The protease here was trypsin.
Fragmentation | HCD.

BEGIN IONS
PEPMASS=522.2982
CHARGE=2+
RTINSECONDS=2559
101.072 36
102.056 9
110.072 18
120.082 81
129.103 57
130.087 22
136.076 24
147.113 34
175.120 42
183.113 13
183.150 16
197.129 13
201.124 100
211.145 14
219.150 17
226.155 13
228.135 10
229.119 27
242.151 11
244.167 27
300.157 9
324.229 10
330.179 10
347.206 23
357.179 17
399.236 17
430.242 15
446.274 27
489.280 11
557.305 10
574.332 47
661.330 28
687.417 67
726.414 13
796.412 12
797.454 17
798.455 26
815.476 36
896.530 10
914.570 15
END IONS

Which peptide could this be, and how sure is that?
DLQLQVTAR (very strong, 99%)

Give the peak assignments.
- a2, 201.12
- y6, 687.42
- y5, 574.33
- y1, 175.12
- y7, 815.48
- Imm-Q, 101.07
- b2, 229.12
- y4, 446.27
- y7-17, 798.46
- y3, 347.21
- y7-18(2+), 399.24
- b3, 357.18
- internal LQ, 242.15
- internal QV, 228.14
- y3-17, 330.18
- y5-17, 557.31